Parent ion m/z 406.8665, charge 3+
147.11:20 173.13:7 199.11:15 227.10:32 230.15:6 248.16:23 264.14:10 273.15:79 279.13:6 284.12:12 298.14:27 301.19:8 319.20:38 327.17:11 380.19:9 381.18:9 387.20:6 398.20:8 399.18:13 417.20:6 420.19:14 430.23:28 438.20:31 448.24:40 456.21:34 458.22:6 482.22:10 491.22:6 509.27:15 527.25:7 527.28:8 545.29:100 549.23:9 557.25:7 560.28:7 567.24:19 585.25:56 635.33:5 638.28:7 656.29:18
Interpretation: ESKEEAPEATK
Match confidence: 0.99
Formula: C50H83N13O22; Calculated mass: 1217.5776 Da; Mass error: +0.1 ppm; Backbone bonds with an ion: 5 of 10; Protein: Microtubule-associated protein 1B (Map1b, P15205)
Fragment ions: 147.11 y(1), 248.16 y(2), 319.20 y(3), 448.24 y(4), 545.29 y(5), 273.15 y(5)++, 230.15 y(2)-H2O, 301.19 y(3)-H2O, 430.23 y(4)-H2O, 527.28 y(5)-H2O, 264.14 y(5)-H2O++, 327.17 b(3)-H2O, 456.21 b(4)-H2O, 585.25 b(5)-H2O, 656.29 b(6)-H2O, 199.11 int PE-CO, 227.10 int PE, 298.14 int EAP, 399.18 int PEAT, 458.22 int KEEA

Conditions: The sample originates from Rattus norvegicus. Enzymatic digestion was performed using trypsin. Precursors were fragmented using HCD; instrument: Q Exactive.